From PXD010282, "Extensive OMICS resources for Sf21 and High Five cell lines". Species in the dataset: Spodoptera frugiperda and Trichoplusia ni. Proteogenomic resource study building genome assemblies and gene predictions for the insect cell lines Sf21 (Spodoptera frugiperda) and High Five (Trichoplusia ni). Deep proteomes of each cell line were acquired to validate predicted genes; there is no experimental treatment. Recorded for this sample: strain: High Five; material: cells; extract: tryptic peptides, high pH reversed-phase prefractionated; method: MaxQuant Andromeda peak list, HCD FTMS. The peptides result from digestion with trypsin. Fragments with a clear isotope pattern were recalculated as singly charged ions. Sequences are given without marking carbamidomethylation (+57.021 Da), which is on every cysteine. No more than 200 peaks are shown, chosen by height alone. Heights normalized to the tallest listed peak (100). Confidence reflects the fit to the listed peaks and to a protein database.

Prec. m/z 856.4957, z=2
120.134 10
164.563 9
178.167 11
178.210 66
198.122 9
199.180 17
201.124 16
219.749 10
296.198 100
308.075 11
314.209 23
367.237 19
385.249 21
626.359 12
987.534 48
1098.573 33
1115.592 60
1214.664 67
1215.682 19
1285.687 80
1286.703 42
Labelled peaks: 987.53 -> y9, 1115.59 -> y10, 1214.66 -> y11, 1285.69 -> y12, 201.12 -> b2, 314.21 -> b3, 385.25 -> y4-NH3, 1098.57 -> y10-NH3, 296.20 -> b3-H2O
ID: LSLIAVQDVLEEAALK
Assignment confidence: probable
Not ruled out: none
Elemental formula: C77H134N18O25 | Error: +0.1 ppm | Matched intensity: 65% | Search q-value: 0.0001 | Order taken from the database: L1-S2, D8-K16